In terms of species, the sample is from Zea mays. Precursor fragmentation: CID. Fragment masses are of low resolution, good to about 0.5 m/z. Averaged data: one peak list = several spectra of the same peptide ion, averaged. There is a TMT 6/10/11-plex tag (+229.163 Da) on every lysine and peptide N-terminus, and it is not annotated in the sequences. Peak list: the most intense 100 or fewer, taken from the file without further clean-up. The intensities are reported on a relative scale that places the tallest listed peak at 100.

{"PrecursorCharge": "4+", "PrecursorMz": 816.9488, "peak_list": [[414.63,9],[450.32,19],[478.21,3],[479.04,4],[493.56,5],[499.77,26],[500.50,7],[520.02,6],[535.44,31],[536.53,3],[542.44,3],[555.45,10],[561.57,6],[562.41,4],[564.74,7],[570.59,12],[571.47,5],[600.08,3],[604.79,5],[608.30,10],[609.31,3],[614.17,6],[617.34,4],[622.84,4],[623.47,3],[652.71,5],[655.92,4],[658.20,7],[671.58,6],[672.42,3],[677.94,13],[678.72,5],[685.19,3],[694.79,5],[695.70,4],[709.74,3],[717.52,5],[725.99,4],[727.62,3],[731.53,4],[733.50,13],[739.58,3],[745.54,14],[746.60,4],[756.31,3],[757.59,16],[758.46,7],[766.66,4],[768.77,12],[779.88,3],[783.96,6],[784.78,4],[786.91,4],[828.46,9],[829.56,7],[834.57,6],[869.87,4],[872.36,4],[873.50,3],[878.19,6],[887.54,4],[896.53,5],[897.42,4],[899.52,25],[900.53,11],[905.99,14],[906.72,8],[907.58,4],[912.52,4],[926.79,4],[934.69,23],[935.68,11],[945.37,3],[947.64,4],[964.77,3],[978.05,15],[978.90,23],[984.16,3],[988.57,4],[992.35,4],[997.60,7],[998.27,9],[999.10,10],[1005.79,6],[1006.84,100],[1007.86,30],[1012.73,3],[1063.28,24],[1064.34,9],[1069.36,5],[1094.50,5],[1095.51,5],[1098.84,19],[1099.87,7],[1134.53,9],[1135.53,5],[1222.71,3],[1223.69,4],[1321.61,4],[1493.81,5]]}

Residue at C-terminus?
Lysine, K.

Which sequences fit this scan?
1. IEEGVAAVAALGSGGFAFHEHHDKK - 99%

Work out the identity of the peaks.
b7^2 450.32 | b8^2 499.77 | b9^2 535.44 | y2 733.50 | b5 757.59 | b5 M+1 758.46 | y8^2 768.77 | b6 828.46 | b7 899.52 | b7 M+1 900.53 | y11^2 905.99 | y12^2 934.69 | y13^2 978.05 | y14^2 1006.84 | y15^2 or b20-18^2 1063.28 | y16^2 1098.84 | y17^2 1134.53

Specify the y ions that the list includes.
y2, y8, y11, y12, y13, y14, y16 and y17.

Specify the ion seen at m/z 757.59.
The ion b5 accounts for m/z 757.59: the first 5 residues (IEEGV), charge 1+.